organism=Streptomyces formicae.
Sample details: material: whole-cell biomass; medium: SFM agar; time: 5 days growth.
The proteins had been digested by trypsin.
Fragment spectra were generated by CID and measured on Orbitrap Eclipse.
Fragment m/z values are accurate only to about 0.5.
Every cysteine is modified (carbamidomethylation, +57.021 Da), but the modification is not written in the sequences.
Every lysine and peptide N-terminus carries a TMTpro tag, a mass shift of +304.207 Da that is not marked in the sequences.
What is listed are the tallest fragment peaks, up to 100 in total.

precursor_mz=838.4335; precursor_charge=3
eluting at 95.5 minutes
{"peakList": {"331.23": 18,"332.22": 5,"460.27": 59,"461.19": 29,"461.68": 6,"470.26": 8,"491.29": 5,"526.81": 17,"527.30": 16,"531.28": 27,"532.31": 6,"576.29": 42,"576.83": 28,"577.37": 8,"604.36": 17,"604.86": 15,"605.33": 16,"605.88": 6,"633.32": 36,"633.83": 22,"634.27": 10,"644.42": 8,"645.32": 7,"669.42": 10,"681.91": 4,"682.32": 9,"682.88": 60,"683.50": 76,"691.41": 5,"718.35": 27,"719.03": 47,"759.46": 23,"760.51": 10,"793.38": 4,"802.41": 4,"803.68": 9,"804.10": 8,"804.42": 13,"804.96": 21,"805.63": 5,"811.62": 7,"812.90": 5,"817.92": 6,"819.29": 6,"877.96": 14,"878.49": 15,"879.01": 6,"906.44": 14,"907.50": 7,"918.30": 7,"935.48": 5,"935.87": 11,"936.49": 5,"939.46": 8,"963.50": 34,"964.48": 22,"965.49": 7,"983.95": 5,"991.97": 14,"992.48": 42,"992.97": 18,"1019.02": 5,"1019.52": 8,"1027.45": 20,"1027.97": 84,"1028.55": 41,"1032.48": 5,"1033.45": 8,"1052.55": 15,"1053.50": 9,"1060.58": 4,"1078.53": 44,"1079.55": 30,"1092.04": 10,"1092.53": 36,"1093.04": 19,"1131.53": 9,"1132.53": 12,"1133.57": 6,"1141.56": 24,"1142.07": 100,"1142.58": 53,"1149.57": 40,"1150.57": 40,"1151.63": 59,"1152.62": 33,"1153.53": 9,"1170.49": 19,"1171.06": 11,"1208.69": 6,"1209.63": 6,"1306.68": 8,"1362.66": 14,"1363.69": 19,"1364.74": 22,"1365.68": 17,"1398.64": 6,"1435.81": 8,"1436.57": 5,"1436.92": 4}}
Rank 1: DALSTM[Oxidation]LVGGVADGFDLAEVGR, 99%
Calculated monoisotopic mass: 2512.2804 Da
Precursor error: -0.7 ppm
Bonds covered: 18 of 21
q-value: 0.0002
Residues the ladder does not order: D1-A2, T5-M6, G21-R22
Matched peaks: y3 = 331.23; y4 = 460.27; y5 = 531.28; y6 = 644.42; y7 = 759.46; y8 = 906.44; y9 = 963.50; y10 = 1078.53; y11 = 1149.57; y14 = 1362.66; y14++ = 682.32; b2 = 491.29; b3 = 604.36; b4 = 691.41; b6 = 939.46; b7 = 1052.55; b8 = 1151.63; b9 = 1208.69; b10++ = 633.32; b11 = 1364.74; b11++ = 682.88; b12 = 1435.81; b12++ = 718.35; b14++ = 804.42; b15++ = 877.96; b16++ = 935.48; b17++ = 992.48; b18++ = 1027.97; b19++ = 1092.53; b20++ = 1142.07; y10-H2O = 1060.58; y11-H2O = 1131.53; a3 = 576.29; y11-NH3 or b20-H2O++ = 1132.53; y5 iso1 = 532.31; y7 iso1 = 760.51; y8 iso1 = 907.50; y9 iso1 = 964.48; b7 iso1 = 1053.50; y10 iso1 = 1079.55; b8 iso1 = 1152.62; b11 iso1 = 1365.68